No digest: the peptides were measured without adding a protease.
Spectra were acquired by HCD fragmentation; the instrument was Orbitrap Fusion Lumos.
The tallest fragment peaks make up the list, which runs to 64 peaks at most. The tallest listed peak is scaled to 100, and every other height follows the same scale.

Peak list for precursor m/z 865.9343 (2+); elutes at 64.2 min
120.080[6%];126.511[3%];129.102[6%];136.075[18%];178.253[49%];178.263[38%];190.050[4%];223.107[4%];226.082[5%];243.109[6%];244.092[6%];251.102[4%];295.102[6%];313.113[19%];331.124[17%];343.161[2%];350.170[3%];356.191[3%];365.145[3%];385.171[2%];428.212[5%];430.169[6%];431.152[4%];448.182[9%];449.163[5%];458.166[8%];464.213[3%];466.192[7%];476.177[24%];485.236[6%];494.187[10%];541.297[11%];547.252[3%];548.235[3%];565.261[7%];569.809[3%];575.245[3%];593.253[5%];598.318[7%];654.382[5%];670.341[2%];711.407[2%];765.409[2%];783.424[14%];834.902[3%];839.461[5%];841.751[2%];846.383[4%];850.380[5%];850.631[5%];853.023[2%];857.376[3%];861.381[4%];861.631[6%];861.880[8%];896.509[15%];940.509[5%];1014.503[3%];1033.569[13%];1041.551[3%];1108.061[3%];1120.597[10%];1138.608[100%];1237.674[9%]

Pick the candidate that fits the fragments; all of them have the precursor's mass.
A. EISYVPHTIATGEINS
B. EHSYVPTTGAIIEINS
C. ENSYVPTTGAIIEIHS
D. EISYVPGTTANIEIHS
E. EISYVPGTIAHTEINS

C: ENSYVPTTGAIIEIHS. For the b and y ions, the match counts are 0 for A, 0 for B, 15 for C, 4 for D and 0 for E.

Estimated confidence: 99%
Marked peaks: immonium Y 136.075 | internal SY-CO 223.107 | b2-H2O 226.082 | y2 243.109 | b2 244.092 | internal SY 251.102 | b3-H2O 313.113 | b3 331.124 | internal SYV 350.170 | y3 356.191 | internal NSY 365.145 | internal PTTGA 428.212 | internal NSYV 464.213 | a4 466.192 | b4-H2O 476.177 | y4 485.236 | b4 494.187 | internal PTTGAI 541.297 | a5 565.261 | y11²⁺ 569.809 | b5-H2O 575.245 | b5 593.253 | y5 598.318 | y6 711.407 | y8 839.461 | y9 940.509 | y10 1041.551 | y11-H2O 1120.597 | y11 1138.608 | y12 1237.674